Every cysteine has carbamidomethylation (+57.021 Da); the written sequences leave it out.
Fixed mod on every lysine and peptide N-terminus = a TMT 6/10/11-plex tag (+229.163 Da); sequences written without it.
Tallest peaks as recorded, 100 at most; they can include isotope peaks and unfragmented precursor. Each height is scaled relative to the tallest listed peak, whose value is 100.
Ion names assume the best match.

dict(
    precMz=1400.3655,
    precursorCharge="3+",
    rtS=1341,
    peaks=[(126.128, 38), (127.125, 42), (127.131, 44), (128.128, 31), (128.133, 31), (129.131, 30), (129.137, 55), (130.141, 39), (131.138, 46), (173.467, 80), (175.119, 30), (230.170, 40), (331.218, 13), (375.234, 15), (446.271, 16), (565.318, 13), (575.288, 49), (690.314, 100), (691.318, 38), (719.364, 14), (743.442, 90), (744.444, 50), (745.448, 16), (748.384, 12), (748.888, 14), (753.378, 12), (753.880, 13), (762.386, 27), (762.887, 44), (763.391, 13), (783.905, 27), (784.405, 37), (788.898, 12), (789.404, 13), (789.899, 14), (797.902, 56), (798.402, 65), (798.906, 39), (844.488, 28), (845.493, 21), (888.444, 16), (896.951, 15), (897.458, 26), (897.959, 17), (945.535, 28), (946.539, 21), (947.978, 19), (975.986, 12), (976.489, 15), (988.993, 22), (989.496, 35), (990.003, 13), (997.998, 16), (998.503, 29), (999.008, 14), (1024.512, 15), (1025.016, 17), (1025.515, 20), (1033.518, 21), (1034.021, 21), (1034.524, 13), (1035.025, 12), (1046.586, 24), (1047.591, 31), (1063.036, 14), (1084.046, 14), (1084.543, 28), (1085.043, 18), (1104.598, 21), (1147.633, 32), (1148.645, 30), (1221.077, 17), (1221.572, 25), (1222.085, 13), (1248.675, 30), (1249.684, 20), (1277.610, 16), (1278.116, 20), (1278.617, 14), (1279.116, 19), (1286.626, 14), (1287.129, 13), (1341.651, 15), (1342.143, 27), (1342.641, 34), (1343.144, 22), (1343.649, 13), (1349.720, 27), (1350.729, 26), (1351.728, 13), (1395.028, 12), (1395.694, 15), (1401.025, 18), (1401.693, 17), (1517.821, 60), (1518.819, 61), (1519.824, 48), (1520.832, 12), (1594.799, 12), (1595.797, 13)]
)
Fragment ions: [(175.119, "y(1)"), (375.234, "y(3)"), (446.271, "y(4)"), (743.442, "y(7)"), (844.488, "y(8)"), (945.535, "y(9)"), (1046.586, "y(10)"), (1147.633, "y(11)"), (1248.675, "y(12)"), (1517.821, "y(15)"), (331.218, "b(1)"), (575.288, "b(3)"), (690.314, "b(4)"), (1104.598, "b(6)"), (762.386, "b(11)^2"), (1594.799, "b(12)"), (797.902, "b(12)^2"), (896.951, "b(14)^2"), (997.998, "b(16)^2"), (1033.518, "b(17)^2"), (1084.046, "b(18)^2"), (1277.610, "b(22)^2"), (1341.651, "b(23)^2"), (565.318, "y(11)-H2O^2"), (753.378, "b(11)-H2O^2"), (788.898, "b(12)-H2O^2"), (888.444, "b(14)-NH3^2"), (988.993, "b(16)-H2O^2"), (989.496, "b(16)-NH3^2"), (1024.512, "b(17)-H2O^2"), (230.170, "intact tag"), (126.128, "tag reporter"), (127.125, "tag reporter"), (127.131, "tag reporter"), (128.128, "tag reporter"), (128.133, "tag reporter"), (129.131, "tag reporter"), (129.137, "tag reporter"), (130.141, "tag reporter"), (131.138, "tag reporter"), (691.318, "b(4) iso1"), (744.444, "y(7) iso1"), (745.448, "y(7) iso2"), (753.880, "b(11)-H2O^2 iso1"), (762.887, "b(11)^2 iso1"), (763.391, "b(11)^2 iso2"), (789.404, "b(12)-H2O^2 iso1"), (789.899, "b(12)-H2O^2 iso2"), (798.402, "b(12)^2 iso1"), (798.906, "b(12)^2 iso2"), (845.493, "y(8) iso1"), (897.458, "b(14)^2 iso1"), (897.959, "b(14)^2 iso2"), (946.539, "y(9) iso1"), (990.003, "b(16)-NH3^2 iso1"), (998.503, "b(16)^2 iso1"), (999.008, "b(16)^2 iso2"), (1025.016, "b(17)-H2O^2 iso1"), (1025.515, "b(17)-H2O^2 iso2"), (1034.021, "b(17)^2 iso1"), (1034.524, "b(17)^2 iso2"), (1035.025, "b(17)^2 iso3"), (1047.591, "y(10) iso1"), (1084.543, "b(18)^2 iso1"), (1085.043, "b(18)^2 iso2"), (1148.645, "y(11) iso1"), (1249.684, "y(12) iso1"), (1278.116, "b(22)^2 iso1"), (1278.617, "b(22)^2 iso2"), (1279.116, "b(22)^2 iso3"), (1342.143, "b(23)^2 iso1"), (1342.641, "b(23)^2 iso2"), (1343.144, "b(23)^2 iso3"), (1518.819, "y(15) iso1"), (1519.824, "y(15) iso2"), (1520.832, "y(15) iso3"), (1595.797, "b(12) iso1")]
Candidate peptides:
1) TEDDGKGSTSSAPTTTATGSENQPATTTTTTPSLASLR	0.99
PTMs: only the fixed ones
Calculated mass: 4198.0767 Da
Precursor mass error: -0.5 ppm
Explained intensity: 82%
Cleavages seen: 21 of 37
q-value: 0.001
Organism: Chaetomium thermophilum
Measured neutral mass: 4198.075 Da
Order not shown by the fragments: E2-D3, G5-K6, G7-S11, P13-T14, G19-N22, P24-T26, P32-L34, S36-L37

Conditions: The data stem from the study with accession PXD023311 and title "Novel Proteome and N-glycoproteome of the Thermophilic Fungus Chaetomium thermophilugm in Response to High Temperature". The sample derives from Thermochaetoides thermophila. Sample conditions: strain: CGMCC 3.17990; material: mycelium; medium: CCM medium; time: 3 days growth; temperature: 30, 50 and 55 °C mixed in one TMT set; fraction: 4. Digestion: trypsin. Spectra were recorded on Q Exactive Plus using HCD fragmentation.